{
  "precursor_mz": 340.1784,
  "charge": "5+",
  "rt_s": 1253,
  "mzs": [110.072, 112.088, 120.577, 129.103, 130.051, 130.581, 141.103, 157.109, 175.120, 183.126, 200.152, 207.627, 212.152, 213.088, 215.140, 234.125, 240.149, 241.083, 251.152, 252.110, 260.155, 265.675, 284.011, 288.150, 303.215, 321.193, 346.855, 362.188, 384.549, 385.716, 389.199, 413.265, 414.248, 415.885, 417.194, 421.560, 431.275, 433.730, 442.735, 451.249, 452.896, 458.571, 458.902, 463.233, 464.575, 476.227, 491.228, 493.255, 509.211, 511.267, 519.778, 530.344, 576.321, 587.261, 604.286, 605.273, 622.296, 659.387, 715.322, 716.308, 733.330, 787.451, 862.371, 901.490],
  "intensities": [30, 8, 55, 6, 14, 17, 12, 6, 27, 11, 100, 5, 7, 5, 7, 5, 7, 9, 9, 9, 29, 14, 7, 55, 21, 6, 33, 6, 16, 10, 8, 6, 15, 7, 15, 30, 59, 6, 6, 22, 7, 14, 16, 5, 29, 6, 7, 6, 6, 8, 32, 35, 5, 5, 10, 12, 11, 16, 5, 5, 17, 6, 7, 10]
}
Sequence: RMEELHNQEVQKR
How sure: 99%
Modified residues: none
Chemical formula: C69H117N25O23S
Calculated mass: 1695.8475 Da
Mass error: +4.8 ppm
Bond coverage: 11 of 12
Protein: Non-POU domain-containing octamer-binding protein (NONO, Q15233)
Protein positions: 325-337
Taxon: Homo sapiens
Measured neutral mass: 1695.856 Da
Order taken from the database: R1-M2
Annotation: y3 at 431.275, b2 at 288.150, y4 at 530.344, y8^3+ at 346.855, y8^2+ at 519.778, imm(H) at 110.072, a2 at 260.155, y1 at 175.120, y7^2+ at 451.249, y2 at 303.215, y5 at 659.387, y9^3+ at 384.549, b3 at 417.194, y3-NH3 at 414.248, y4^2+ at 265.675, y7 at 901.490, y6-NH3^2+ at 385.716, internal LH at 251.152, internal HN at 252.110, imm(R-NH3) at 112.088, y8-NH3^2+ at 511.267, a3 at 389.199, internal LHNQ at 493.255, y7-NH3^2+ at 442.735, y5-H2O^2+ at 321.193, internal HNQE at 509.211, y1-H2O at 157.109, y6 at 787.451, y3-H2O at 413.265, y9^2+ at 576.321, y3-NH3^2+ at 207.627

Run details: Taxonomy: Homo sapiens. Proteins were proteolysed with trypsin. MS/MS fragmentation: HCD.